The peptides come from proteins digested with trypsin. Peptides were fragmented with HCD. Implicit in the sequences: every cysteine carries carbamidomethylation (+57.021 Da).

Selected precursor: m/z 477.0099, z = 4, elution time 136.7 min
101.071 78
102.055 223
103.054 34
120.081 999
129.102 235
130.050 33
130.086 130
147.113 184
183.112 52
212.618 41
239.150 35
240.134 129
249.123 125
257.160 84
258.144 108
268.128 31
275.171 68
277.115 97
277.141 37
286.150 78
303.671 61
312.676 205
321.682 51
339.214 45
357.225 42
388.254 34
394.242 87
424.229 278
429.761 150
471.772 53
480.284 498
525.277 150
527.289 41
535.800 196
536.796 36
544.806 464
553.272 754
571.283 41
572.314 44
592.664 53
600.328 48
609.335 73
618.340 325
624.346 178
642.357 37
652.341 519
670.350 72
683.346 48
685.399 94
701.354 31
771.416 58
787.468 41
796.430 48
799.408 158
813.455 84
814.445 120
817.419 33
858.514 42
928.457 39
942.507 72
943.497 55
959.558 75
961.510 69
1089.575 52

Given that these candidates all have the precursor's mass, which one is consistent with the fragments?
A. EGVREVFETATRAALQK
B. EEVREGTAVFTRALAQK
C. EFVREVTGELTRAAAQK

Answer: A
Count the b and y ions that match: 14 for A, 5 for B and 6 for C.

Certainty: 99%
Peak identities: 101.071 = imm Q | 102.055 = a1 | 120.081 = imm F | 129.102 = y1-H2O | 130.086 = y1-NH3 | 147.113 = y1 | 212.618 = b4-H2O++ | 257.160 = y2-H2O | 258.144 = a3 | 268.128 = b3-H2O | 275.171 = y2 | 277.141 = b5-H2O++ | 286.150 = int. RE | 388.254 = y3 | 394.242 = y7++ | 424.229 = b4-H2O | 429.761 = y8++ | 471.772 = y9-NH3++ | 480.284 = y9++ | 535.800 = y10-H2O++ | 544.806 = y10++ | 553.272 = b5-H2O | 571.283 = b5 | 592.664 = y16+++ | 609.335 = y11-H2O++ | 618.340 = y11++ | 642.357 = a6 | 652.341 = b6-H2O | 670.350 = b6 | 799.408 = b7-H2O | 817.419 = b7 | 858.514 = y8 | 928.457 = b8-H2O | 959.558 = y9